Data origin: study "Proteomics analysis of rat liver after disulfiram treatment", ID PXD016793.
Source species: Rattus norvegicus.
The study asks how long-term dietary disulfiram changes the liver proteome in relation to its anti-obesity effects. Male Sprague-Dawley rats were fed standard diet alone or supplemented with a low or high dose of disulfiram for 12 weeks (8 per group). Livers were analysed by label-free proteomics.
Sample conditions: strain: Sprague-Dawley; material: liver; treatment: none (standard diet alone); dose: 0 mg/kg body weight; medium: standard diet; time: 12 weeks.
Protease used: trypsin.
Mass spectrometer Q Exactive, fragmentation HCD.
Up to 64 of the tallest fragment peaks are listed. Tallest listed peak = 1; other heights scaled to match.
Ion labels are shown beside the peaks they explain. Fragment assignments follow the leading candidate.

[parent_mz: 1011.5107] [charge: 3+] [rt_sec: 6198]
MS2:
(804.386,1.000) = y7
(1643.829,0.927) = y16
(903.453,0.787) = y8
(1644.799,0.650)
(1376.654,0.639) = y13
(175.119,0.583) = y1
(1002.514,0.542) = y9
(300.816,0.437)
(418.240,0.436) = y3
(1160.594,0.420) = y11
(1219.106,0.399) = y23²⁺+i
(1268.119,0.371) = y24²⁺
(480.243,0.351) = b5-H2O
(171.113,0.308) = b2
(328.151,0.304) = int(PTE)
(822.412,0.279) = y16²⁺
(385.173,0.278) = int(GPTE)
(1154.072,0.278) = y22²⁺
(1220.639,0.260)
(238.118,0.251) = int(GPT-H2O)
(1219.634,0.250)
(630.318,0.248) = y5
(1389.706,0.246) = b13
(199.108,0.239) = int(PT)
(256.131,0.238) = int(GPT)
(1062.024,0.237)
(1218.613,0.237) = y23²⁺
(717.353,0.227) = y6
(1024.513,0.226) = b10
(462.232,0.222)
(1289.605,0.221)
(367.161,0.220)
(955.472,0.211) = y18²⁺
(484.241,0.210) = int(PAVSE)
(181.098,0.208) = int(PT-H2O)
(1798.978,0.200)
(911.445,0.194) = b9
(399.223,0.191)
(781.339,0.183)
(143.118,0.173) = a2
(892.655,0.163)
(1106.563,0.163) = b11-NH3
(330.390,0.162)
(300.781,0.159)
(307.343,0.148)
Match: IGPTEVENALVEHPAVSESAVVSSPDKDR
ID confidence: 99%
Close rivals: none
Formula: C129H210N36O48
Mass error: +0.1 ppm
Intensity explained: 75%
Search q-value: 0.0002
Source protein: medium-chain acyl-CoA ligase (Acsm1, A0A0G2K125)
Protein's organism: Rattus norvegicus
Residues the ladder does not order: I1-G2, P3-E5, N8-A9, E12-H13, P14-V16, S17-E18, S19-A20, P25-D26, K27-D28